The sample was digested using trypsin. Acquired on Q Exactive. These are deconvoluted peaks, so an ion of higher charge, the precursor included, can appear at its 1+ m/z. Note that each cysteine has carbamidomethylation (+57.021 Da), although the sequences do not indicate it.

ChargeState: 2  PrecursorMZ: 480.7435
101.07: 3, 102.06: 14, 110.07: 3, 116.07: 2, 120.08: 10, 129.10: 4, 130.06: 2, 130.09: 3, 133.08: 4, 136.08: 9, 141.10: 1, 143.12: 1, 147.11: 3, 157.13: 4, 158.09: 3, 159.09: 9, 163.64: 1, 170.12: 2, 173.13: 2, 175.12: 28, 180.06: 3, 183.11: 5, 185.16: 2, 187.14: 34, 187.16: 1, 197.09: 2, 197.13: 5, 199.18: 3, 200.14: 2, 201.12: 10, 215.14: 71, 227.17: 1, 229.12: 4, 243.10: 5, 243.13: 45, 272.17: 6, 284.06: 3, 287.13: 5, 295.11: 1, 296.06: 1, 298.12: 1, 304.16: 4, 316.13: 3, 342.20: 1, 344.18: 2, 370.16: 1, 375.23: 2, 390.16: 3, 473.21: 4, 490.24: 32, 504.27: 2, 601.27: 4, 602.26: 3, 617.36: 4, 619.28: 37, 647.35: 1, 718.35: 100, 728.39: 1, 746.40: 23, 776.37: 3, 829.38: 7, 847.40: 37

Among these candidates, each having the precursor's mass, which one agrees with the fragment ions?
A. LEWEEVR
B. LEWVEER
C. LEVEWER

C, that is, LEVEWER.

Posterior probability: 0.99
Identified fragments:
- y1, 175.12
- y2, 304.16
- y3, 490.24
- y4, 619.28
- y5, 718.35
- y6, 847.40
- b2, 243.13
- b3, 342.20
- y1-17, 158.09
- y2-17, 287.13
- y3-17, 473.21
- y4-18, 601.27
- y6-18, 829.38
- a2, 215.14
- int(EV-28), 201.12
- int(EV), 229.12
- int(EW-18), 298.12
- int(EW), 316.13
- Imm-E, 102.06
- Imm-W, 159.09